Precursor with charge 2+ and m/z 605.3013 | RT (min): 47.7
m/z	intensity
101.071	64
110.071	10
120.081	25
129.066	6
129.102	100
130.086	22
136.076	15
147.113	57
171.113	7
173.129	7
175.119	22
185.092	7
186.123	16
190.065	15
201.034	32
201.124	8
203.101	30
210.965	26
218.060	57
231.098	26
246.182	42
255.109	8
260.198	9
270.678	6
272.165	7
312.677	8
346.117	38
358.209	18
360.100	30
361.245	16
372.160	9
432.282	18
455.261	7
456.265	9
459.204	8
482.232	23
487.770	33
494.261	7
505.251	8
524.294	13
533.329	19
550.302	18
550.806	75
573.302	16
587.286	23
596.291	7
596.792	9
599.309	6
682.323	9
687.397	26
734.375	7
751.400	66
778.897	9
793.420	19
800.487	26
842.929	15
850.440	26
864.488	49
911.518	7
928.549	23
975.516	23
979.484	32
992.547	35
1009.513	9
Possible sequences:
1) GC(cam)QLM(ox)ATATLK (prob. 99%)
Mods: carbamidomethylation on C2 and oxidation on M5 | Formula: C49H88N14O17S2 | Mass error: -1.1 ppm | Bonds covered: 8 of 10 | From protein: Serine/threonine-protein kinase MRCK beta (CDC42BPB, Q9Y5S2) | Residues: 1327-1337 | Taxon: Homo sapiens | Observed mass: 1208.588 Da
What each peak is:
101.071	64	Imm-Q
110.071	10	none
120.081	25	none
129.066	6	none
129.102	100	y1-H2O
130.086	22	y1-NH3
136.076	15	none
147.113	57	y1
171.113	7	none
173.129	7	none
175.119	22	none
185.092	7	none
186.123	16	none
190.065	15	a2
201.034	32	none
201.124	8	none
203.101	30	none
210.965	26	none
218.060	57	b2
231.098	26	none
246.182	42	none
255.109	8	none
260.198	9	y2
270.678	6	none
272.165	7	none
312.677	8	none
346.117	38	b3
358.209	18	none
360.100	30	none
361.245	16	y3
372.160	9	none
432.282	18	y4
455.261	7	none
456.265	9	none
459.204	8	b4
482.232	23	none
487.770	33	y9-H2O²⁺
494.261	7	none
505.251	8	none
524.294	13	none
533.329	19	y5
550.302	18	none
550.806	75	none
573.302	16	precursor-CH4SO²⁺
587.286	23	none
596.291	7	precursor-H2O²⁺
596.792	9	precursor-NH3²⁺
599.309	6	none
682.323	9	none
687.397	26	none
734.375	7	y7-NH3
751.400	66	y7
778.897	9	none
793.420	19	none
800.487	26	y8-CH4SO
842.929	15	none
850.440	26	none
864.488	49	y8
911.518	7	none
928.549	23	y9-CH4SO
975.516	23	y9-NH3
979.484	32	none
992.547	35	y9
1009.513	9	none

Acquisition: Sample organism: Homo sapiens. The sample: material: cultured breast cancer cells. The protease here was trypsin. The data were collected using HCD fragmentation.